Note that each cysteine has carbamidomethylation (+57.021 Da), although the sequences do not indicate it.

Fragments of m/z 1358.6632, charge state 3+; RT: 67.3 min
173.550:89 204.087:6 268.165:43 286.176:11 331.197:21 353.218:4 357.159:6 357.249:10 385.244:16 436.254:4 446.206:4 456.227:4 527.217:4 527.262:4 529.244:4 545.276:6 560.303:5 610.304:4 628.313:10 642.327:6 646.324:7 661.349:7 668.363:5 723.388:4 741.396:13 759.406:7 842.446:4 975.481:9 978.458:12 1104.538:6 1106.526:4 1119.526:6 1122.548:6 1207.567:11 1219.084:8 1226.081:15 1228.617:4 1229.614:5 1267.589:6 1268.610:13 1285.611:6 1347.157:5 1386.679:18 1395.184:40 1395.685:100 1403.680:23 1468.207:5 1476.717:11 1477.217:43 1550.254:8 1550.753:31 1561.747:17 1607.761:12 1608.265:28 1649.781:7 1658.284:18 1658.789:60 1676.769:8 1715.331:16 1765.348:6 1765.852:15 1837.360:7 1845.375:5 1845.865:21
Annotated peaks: y3 +PSK at 331.197, y5 +TQ at 560.303, y6 +T at 661.349, y9 +GME at 978.458, y10 +Q at 1106.526, y11 +T at 1207.567, y13 +PV at 1403.680, y15 +GT at 1561.747, y16 +D at 1676.769, y22++ at 1219.084, y23++ +V at 1268.610, y26++ +PGV at 1395.184, y27++ +Y at 1476.717, y28++ +F at 1550.254, y29++ +D at 1607.761, y30++ +T at 1658.284, y32++ +TI at 1765.348, y33++ +C at 1845.375, b3 +ATL at 286.176, b4 +V at 385.244, b5 +C at 545.276, b6 +T at 646.324, b7 +I at 759.406, b9 +TD at 975.481, b10 +F at 1122.548, b11 +Y at 1285.611, y16-H2O at 1658.789, y27-NH3++ at 1468.207, y30-NH3++ at 1649.781, b3-H2O at 268.165, b5-H2O at 527.262, b6-H2O at 628.313, b7-H2O at 741.396, b8-H2O at 842.446, b10-H2O at 1104.538, b11-H2O at 1267.589, a4 at 357.249, int. PGVV at 353.218, int. TDFY at 527.217, y26++ 13C at 1395.685, y29++ 13C at 1608.265, y32++ 13C at 1765.852, y33++ 13C at 1845.865
Top candidate: ATLVCTITDFYPGVVTVDW(+31.99)KVDGTPVTQGMETTQPSK
Confidence: 0.80
Observed mass: 4072.968 Da

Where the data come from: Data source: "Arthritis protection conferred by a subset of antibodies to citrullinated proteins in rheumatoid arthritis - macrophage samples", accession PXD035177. Derived from Mus musculus. Sample details: material: macrophage protein extract; treatment: LPS stimulation overnight; dose: 500 ng/ml LPS; extract: immunoprecipitation with biotinylated monoclonal antibody. The enzyme used for digestion was trypsin. Measured on Orbitrap Fusion Lumos (HCD).